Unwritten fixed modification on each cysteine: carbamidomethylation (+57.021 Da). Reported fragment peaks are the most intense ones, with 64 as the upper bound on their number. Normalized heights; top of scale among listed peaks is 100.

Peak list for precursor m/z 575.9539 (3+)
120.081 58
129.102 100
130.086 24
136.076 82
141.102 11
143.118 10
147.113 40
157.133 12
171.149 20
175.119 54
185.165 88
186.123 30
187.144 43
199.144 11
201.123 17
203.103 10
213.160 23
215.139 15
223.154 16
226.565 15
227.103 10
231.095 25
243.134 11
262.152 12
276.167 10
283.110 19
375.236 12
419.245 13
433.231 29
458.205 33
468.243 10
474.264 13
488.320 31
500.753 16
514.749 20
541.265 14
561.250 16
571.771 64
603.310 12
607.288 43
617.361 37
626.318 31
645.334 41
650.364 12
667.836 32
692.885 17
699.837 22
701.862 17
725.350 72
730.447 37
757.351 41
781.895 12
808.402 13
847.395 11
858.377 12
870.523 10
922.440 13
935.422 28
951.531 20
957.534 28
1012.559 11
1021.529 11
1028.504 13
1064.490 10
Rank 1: VIDM(+15.99)GITDYEELRR
Posterior probability: 90%
Modifications: oxidation on M4 | Molecular formula: C73H120N20O26S | Mass error: -0.3 ppm | Intensity explained: 33% | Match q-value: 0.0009 | Species: Fervidobacterium pennivorans | Precursor neutral mass: 1724.840 Da | Residues whose order the peaks leave open: V1-I2, G5-I6, T7-D8, Y9-R13
Peak labels: {"136.076": "Imm-Y", "175.119": "y1", "185.165": "a2", "213.160": "b2", "433.231": "y6++", "468.243": "b5-CH4SO", "541.265": "y8++", "626.318": "y10++", "645.334": "b6", "667.836": "y11-CH4SO++", "699.837": "y11++", "725.350": "y12-CH4SO++", "757.351": "y12++", "1064.490": "y8-NH3"}

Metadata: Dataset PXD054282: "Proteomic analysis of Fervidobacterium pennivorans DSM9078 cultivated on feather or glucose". Sample organism: Fervidobacterium pennivorans DSM 9078. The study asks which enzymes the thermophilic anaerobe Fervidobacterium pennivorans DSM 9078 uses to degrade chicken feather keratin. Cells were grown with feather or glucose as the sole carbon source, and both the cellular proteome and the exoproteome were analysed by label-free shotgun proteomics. Recorded for this sample: strain: DSM 9078; genome: CP003260. Protein cleavage by trypsin. For these measurements the instrument was Orbitrap Exploris 480.